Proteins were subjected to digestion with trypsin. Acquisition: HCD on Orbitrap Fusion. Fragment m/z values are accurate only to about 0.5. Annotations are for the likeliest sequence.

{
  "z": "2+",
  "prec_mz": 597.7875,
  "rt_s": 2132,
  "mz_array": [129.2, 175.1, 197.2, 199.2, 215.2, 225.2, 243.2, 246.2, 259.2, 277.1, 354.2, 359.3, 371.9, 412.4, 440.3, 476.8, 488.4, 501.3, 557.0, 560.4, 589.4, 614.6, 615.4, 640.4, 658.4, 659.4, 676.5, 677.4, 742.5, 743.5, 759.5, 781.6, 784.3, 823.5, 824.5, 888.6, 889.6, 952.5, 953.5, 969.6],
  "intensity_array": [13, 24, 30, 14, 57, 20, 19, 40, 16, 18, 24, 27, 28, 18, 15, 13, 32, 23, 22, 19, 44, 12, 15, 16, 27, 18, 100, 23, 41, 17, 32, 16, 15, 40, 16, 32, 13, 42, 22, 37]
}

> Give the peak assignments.
175.1  y1 +R
246.2  y2 +A
359.3  y3 +I
488.4  y4 +E
589.4  y5 +T
676.5  y6 +S
823.5  y7 +M(+15.99)
412.4  y7(2+)
952.5  y8 +E
476.8  y8(2+)
243.2  b2 +EL
658.4  y6-18
225.2  b2-18
354.2  b3-18
501.3  b4-18
215.2  a2
677.4  y6 isotope
824.5  y7 isotope
953.5  y8 isotope

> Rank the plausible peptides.
ELEM(+15.99)STEIAR
Confidence in the match: 0.99

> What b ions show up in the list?
b2.